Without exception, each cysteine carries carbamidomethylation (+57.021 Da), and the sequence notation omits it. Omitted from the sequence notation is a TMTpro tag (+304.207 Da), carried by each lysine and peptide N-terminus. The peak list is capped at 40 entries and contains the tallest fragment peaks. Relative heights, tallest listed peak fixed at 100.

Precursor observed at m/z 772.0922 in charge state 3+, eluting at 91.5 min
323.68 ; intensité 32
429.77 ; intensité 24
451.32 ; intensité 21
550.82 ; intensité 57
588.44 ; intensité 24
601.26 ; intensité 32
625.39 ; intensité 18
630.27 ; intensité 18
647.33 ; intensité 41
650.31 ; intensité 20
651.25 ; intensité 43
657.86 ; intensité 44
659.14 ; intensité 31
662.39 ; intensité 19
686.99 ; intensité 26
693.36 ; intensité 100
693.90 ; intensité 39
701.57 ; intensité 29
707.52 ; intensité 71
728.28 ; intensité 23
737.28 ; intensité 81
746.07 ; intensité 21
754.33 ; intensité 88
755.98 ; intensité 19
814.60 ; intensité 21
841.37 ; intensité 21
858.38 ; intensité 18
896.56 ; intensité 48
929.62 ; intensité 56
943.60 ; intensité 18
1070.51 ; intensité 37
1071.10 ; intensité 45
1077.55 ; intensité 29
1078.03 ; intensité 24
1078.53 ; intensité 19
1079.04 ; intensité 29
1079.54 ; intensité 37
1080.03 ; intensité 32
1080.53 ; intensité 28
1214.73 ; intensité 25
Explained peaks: 323.68 -> y5++, 858.38 -> y7 +PD, 429.77 -> y7++, 550.82 -> y9++ +EI, 693.36 -> y12++ +GID, 647.33 -> y17+++, 588.44 -> b3 +ALV, 701.57 -> b4 +L, 814.60 -> b5 +I, 929.62 -> b6 +D, 1214.73 -> b9 +GID, 1070.51 -> b17++, 841.37 -> y7-NH3
Suggested sequence: ALVLIDGIDEIPDAERDR (0.90)
Elemental formula: C94[13C]7H169N25[15N]2O34 | Calculated mass: 2313.2501 Da | Precursor mass error: +2.0 ppm | From protein: NACHT domain-containing protein (KY5_4494c, A0A291QD15) | Position in protein: 404-421 | Order taken from the database: L2-V3, G7-D9, E10-I11, P12-D13, A14-D17

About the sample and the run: The sample was taken from Streptomyces formicae. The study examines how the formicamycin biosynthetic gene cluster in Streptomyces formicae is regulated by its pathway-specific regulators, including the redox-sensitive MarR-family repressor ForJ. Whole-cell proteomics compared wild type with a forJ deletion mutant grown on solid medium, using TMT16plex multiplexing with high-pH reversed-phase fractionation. Conditions of this sample: material: whole-cell biomass; medium: SFM agar; time: 5 days growth. Digest: trypsin. Fragment spectra were generated by CID and measured on Orbitrap Eclipse. Fragment m/z values are accurate only to about 0.5.